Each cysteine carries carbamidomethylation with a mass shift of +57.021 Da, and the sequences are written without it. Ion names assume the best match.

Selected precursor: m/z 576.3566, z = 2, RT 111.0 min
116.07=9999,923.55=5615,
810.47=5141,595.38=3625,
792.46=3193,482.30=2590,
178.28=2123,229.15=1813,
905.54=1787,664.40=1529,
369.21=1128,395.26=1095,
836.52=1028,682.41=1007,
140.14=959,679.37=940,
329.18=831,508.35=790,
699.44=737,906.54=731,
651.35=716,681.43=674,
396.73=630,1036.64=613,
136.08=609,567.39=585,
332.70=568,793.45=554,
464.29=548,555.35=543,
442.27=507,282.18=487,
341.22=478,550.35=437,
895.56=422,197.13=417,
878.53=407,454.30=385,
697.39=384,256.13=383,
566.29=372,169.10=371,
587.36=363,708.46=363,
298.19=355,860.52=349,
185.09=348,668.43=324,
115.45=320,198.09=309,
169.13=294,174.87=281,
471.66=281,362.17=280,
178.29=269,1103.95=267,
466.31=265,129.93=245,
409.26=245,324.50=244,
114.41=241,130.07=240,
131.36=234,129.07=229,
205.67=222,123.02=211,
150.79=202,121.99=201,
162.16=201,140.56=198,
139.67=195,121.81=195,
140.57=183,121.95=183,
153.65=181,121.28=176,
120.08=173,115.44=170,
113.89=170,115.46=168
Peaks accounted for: 116.07 is y1 +P, 229.15 is y2 +L, 185.09 is b2 +SP, 256.13 is b3 +A, 369.21 is b4 +L, 482.30 is b5 +L, 595.38 is b6 +L, 682.41 is b7 +S, 810.47 is b8 +Q, 923.55 is b9 +L, 1036.64 is b10 +L, 464.29 is b5-H2O, 664.40 is b7-H2O, 792.46 is b8-H2O, 905.54 is b9-H2O, 906.54 is b9-NH3, 341.22 is a4, 454.30 is a5, 567.39 is a6, 895.56 is a9, 169.10 is int. PA, 282.18 is int. PAL, 329.18 is int. LSQ, 395.26 is int. PALL, 442.27 is int. LLSQ, 508.35 is int. PALLL
Assignment: SPALLLSQLLP (confidence 0.99)
Mods: none
Precursor mass error: +2.2 ppm
Bonds covered: 9 of 10
From protein: Dehydrogenase/reductase SDR family member 2, mitochondrial (DHRS2, Q13268)
Precursor neutral mass: 1150.699 Da
Residues whose order the peaks leave open: S1-P2

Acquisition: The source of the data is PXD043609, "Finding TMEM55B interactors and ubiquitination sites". Species sampled: Homo sapiens. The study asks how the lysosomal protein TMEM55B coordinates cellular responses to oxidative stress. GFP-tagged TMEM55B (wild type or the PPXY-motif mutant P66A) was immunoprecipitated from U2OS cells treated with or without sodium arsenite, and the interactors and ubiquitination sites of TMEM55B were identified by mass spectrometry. The sample: strain: U2OS; material: cells; genotype: overexpression of TMEM55B-GFP; extract: GFP immunoprecipitation, gel bands. The digesting enzyme was trypsin. Run on Orbitrap Fusion Lumos, fragmented with HCD.